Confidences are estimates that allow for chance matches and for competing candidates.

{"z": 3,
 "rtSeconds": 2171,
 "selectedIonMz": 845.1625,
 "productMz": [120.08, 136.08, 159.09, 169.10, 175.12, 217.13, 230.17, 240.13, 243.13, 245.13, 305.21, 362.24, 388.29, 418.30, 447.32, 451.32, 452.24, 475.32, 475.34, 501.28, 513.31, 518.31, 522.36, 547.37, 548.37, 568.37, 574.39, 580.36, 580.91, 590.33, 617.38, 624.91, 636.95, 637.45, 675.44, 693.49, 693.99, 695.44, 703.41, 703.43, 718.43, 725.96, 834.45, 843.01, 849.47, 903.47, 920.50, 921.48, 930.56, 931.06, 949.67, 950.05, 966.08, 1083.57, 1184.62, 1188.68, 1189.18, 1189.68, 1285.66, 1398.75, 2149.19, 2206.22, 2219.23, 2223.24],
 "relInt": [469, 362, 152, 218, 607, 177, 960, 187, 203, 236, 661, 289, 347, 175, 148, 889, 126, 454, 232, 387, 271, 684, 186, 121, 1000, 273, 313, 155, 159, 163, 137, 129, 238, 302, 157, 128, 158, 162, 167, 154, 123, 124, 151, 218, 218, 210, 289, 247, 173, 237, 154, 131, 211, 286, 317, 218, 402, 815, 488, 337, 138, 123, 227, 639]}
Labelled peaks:
imm(F)	120.08
imm(Y)	136.08
y1+	175.12
cleaved tag	305.21
b1+	362.24
a2+	447.32
y8-NH3++	452.24
b2+	475.32
y4-NH3+	501.28
y4+	518.31
b5++	568.37
b3+	574.39
y5+	617.38
b6++	624.91
b7++	675.44
b4+	703.43
y6+	718.43
b8++	725.96
b10++	843.01
y7+	849.47
y8-NH3+	903.47
y8+	920.50
b12-H2O++	950.05
y9+	1083.57
y10+	1184.62
y11+	1285.66
y12+	1398.75
Match: [TMTpro]-GLVEK[TMTpro]LTTYAMTVPFVR
Confidence in the match: 99%
PTMs: a TMTpro tag on the N-terminus and a TMTpro tag on K5
Elemental formula: C105[13C]14H195N23[15N]4O30S
Theoretical neutral mass: 2532.4635 Da
Intensity explained: 43%
Bonds covered: 14 of 16
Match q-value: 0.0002
Source protein: Trifunctional enzyme subunit alpha, mitochondrial (Hadha, Q8BMS1)
Protein positions: 263-279

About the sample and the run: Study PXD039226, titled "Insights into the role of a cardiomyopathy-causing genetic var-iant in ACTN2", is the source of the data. The sample was obtained from Mus musculus. Recorded for this sample: strain: C57BL/6J; material: embryonic heart ventricle; time: embryonic day 15.5; multiplexed genotypes: wild type and homozygous Actn2 p.Met228Thr (6 each). The proteins were cleaved with trypsin. Tandem mass spectra were obtained on Q Exactive HF.